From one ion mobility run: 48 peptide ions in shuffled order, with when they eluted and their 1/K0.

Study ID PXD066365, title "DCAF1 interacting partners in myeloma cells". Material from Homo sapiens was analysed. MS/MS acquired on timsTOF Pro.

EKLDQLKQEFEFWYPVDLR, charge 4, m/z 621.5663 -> 1/K0 0.903, RT 103.9 min
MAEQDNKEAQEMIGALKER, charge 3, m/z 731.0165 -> 1/K0 0.979, RT 66.9 min
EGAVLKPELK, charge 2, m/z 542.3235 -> 1/K0 0.897, RT 41.5 min
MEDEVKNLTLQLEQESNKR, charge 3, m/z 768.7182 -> 1/K0 1.006, RT 78.1 min
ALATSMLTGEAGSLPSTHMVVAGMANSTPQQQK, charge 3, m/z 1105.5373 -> 1/K0 1.133, RT 92.5 min
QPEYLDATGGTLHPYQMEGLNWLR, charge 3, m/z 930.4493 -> 1/K0 1.009, RT 99.9 min
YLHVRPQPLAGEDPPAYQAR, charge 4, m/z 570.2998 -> 1/K0 0.820, RT 59.2 min
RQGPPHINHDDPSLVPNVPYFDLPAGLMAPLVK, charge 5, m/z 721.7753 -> 1/K0 0.993, RT 106.6 min
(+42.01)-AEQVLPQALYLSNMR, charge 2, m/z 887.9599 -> 1/K0 1.149, RT 106.0 min
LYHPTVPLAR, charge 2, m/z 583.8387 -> 1/K0 0.899, RT 54.8 min
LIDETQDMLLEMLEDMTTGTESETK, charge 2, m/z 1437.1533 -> 1/K0 1.418, RT 118.7 min
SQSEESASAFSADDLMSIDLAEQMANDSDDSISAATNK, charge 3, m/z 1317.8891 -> 1/K0 1.162, RT 108.8 min
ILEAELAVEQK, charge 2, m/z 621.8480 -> 1/K0 0.919, RT 65.0 min
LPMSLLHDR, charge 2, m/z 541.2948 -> 1/K0 0.859, RT 57.2 min
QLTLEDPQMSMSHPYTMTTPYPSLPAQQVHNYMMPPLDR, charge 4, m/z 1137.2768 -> 1/K0 1.031, RT 100.3 min
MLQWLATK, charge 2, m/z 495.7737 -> 1/K0 0.812, RT 73.1 min
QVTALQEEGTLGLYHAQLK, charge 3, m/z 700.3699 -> 1/K0 0.963, RT 78.9 min
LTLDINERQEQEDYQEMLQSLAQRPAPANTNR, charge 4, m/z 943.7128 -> 1/K0 1.010, RT 97.0 min
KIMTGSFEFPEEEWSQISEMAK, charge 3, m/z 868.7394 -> 1/K0 1.000, RT 103.1 min
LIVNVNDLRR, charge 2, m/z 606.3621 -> 1/K0 0.936, RT 61.5 min
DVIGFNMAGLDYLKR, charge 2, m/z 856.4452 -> 1/K0 1.095, RT 97.6 min
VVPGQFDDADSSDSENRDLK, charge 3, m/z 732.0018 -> 1/K0 0.939, RT 53.3 min
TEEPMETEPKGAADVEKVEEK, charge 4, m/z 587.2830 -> 1/K0 0.878, RT 51.4 min
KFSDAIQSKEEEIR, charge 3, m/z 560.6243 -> 1/K0 0.839, RT 49.5 min
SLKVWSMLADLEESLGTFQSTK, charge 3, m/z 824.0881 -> 1/K0 0.971, RT 114.8 min
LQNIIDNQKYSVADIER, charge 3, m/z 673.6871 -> 1/K0 0.866, RT 74.5 min
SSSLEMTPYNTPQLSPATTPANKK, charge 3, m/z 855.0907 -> 1/K0 0.935, RT 70.0 min
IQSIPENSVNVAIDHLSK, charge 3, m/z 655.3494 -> 1/K0 0.894, RT 79.6 min
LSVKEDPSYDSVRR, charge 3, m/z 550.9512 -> 1/K0 0.842, RT 42.1 min
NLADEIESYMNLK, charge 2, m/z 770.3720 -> 1/K0 1.015, RT 106.7 min
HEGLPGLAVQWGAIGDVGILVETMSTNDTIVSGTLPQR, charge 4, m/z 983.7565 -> 1/K0 1.189, RT 118.6 min
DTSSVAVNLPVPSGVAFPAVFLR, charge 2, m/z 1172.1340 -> 1/K0 1.254, RT 112.9 min
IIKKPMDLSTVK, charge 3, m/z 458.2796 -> 1/K0 0.793, RT 43.9 min
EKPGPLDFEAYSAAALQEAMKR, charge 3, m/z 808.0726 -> 1/K0 1.016, RT 99.1 min
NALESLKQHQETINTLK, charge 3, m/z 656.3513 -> 1/K0 0.906, RT 58.9 min
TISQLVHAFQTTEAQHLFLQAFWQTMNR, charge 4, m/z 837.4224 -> 1/K0 1.026, RT 113.6 min
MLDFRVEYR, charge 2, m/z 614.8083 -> 1/K0 0.928, RT 69.4 min
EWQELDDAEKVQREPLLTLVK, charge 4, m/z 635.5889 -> 1/K0 0.895, RT 92.9 min
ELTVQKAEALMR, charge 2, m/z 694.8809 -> 1/K0 1.006, RT 67.5 min
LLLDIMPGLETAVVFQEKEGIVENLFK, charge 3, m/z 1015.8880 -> 1/K0 1.067, RT 117.3 min
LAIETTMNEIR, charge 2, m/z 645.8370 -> 1/K0 0.919, RT 73.4 min
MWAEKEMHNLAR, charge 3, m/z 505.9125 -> 1/K0 0.785, RT 54.9 min
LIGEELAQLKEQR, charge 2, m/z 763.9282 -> 1/K0 1.053, RT 67.8 min
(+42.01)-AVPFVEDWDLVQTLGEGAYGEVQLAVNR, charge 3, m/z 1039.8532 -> 1/K0 1.223, RT 119.2 min
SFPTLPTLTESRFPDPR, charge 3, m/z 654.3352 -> 1/K0 0.876, RT 92.3 min
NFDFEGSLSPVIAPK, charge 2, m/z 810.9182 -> 1/K0 1.048, RT 94.2 min
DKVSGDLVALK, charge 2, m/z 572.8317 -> 1/K0 0.876, RT 52.5 min
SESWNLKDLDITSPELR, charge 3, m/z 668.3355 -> 1/K0 0.906, RT 92.6 min